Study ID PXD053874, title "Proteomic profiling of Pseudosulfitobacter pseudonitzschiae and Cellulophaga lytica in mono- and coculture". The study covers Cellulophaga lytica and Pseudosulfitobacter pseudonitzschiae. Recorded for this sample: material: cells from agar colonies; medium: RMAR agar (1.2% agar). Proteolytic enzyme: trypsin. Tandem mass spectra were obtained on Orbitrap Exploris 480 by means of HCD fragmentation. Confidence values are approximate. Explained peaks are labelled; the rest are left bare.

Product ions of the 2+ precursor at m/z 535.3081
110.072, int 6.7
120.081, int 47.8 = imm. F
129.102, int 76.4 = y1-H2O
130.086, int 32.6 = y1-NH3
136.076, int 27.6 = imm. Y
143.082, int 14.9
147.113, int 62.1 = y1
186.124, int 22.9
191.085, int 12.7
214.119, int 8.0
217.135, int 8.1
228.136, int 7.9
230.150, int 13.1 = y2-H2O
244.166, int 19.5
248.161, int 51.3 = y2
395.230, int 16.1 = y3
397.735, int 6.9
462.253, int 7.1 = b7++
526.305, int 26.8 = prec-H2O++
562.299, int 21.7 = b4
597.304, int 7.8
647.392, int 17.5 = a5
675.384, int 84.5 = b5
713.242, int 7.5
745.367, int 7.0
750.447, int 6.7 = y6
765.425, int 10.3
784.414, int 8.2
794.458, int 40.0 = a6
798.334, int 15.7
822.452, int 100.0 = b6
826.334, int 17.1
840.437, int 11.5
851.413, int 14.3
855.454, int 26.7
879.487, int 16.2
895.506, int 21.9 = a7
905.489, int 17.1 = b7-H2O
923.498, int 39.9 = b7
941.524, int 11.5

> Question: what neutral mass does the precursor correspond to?
1068.602 Da, which is the difference m/z − 1.00728 multiplied by 2.

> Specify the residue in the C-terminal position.
Lysine (K)

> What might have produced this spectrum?
YRELLFTK, confident, 99%

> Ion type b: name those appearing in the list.
b4, b5, b6 and b7.

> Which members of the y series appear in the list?
y1, y2, y3 and y6.